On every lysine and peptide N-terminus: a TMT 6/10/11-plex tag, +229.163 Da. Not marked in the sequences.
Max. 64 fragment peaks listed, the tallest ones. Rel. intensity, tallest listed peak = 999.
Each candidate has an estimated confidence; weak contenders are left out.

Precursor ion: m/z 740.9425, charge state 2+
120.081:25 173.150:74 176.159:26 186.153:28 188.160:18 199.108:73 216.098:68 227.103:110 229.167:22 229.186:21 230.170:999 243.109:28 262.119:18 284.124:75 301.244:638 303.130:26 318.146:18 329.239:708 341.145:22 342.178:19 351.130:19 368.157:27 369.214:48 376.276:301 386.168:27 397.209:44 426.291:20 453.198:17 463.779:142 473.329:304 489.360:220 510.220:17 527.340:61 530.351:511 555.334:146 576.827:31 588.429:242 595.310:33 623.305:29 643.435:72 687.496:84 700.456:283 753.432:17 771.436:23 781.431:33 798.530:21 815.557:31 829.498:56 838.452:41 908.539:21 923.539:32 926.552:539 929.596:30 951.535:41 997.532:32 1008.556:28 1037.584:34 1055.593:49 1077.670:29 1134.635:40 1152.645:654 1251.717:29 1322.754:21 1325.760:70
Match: VPEPEGLGPK
Probability: 0.99
Alternative assignments: none
Modifications: only the fixed ones | Molecular formula: C62[13C]8H115N13[15N]2O19 | Error: +0.1 ppm | Intensity explained: 82% | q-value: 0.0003 | Protein's organism: Canis lupus | Observed mass: 1479.870 Da
Peak identities: 230.17 [cleaved tag] | 329.24 [b1+] | 1152.65 [y9+] | 301.24 [a1+] | 926.55 [y7+] | 530.35 [y3+] | 473.33 [y2+] | 376.28 [y1+] | 700.46 [y5+] | 555.33 [b3+] | 463.78 [y7++] | 227.10 [internal PE] | 284.12 [internal PEG] | 199.11 [internal PE-CO] | 643.44 [y4+] | 527.34 [a3+] | 829.50 [y6+] | 1055.59 [y8+] | 397.21 [internal PEGL] | 838.45 [b6+] | 951.54 [b7+] | 1134.64 [y9-H2O+] | 1037.58 [y8-H2O+] | 781.43 [b5+] | 923.54 [a7+] | 576.83 [y9++] | 623.31 [internal PEPEGL] | 1008.56 [b8+] | 908.54 [y7-H2O+] | 426.29 [b2+] | 510.22 [internal PEPEG] | 753.43 [a5+] | 453.20 [internal PEPE]

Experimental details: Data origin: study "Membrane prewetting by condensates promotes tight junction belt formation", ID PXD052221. The analysed material came from Canis lupus familiaris. Conditions of this sample: strain: MDCK-II. Digestion: trypsin. Note that the instrument was Orbitrap Fusion Lumos.